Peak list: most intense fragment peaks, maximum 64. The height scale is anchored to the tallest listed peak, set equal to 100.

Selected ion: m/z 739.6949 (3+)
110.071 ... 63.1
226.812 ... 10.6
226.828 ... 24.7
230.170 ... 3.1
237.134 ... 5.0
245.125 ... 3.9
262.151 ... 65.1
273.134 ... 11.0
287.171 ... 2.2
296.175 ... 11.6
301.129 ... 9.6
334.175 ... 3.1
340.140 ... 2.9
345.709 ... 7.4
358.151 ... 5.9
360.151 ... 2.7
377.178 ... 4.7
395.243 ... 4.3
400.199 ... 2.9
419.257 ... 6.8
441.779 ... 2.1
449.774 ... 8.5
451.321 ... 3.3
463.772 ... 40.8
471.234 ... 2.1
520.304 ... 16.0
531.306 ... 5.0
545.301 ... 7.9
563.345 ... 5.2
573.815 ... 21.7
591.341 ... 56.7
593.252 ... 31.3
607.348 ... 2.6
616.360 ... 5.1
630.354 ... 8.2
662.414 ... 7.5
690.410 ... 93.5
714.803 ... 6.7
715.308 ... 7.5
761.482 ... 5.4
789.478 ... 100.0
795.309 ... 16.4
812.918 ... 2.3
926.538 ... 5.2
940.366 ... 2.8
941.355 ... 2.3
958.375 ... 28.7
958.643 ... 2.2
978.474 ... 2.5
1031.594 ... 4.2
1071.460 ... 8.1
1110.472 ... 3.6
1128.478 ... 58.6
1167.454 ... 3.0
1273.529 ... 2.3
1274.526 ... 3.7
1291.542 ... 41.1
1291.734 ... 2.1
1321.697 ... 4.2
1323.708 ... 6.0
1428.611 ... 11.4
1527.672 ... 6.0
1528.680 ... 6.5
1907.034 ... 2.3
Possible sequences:
* [TMTpro]-NTAVVHYGIYSDSEDSR, probability 99%
Theoretical neutral mass: 2216.0670 Da | Error: -1.9 ppm | Share of listed intensity explained: 87% | Bonds covered: 13 of 16 | Source protein: Uncharacterized protein (Bd2932, Q6MJ51) | Location: 764-780 | Organism: Bdellovibrio bacteriovorus
Peak identities: Imm-H = 110.071 | int. VH = 237.134 | y2-NH3 = 245.125 | y2 = 262.151 | int. HY-CO = 273.134 | int. HY = 301.129 | int. YGI = 334.175 | int. HYG = 358.151 | y3-NH3 = 360.151 | y3 = 377.178 | int. VHY = 400.199 | b1 = 419.257 | b6++ = 463.772 | int. HYGI = 471.234 | b2 = 520.304 | b7++ = 545.301 | a3 = 563.345 | b8++ = 573.815 | b3 = 591.341 | y5 = 593.252 | b9++ = 630.354 | a4 = 662.414 | b4 = 690.410 | y12++ = 714.803 | y12++ isotope = 715.308 | a5 = 761.482 | b5 = 789.478 | y7 = 795.309 | b12++ = 812.918 | b6 = 926.538 | y8-H2O = 940.366 | y8-NH3 = 941.355 | y8 = 958.375 | b15++ = 978.474 | y9 = 1071.460 | y10-H2O = 1110.472 | y10 = 1128.478 | y11-H2O = 1273.529 | y11-NH3 = 1274.526 | y11 = 1291.542 | y12 = 1428.611 | y13 = 1527.672 | y13 isotope = 1528.680

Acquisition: The sample was obtained from Bdellovibrio bacteriovorus HD100. Recorded for this sample: strain: HD100 and K-12 MG1655; material: cell pellet; genotype: wild type; medium: Ca/HEPES buffer. Enzyme used for proteolysis: trypsin. Run on Orbitrap Fusion Lumos.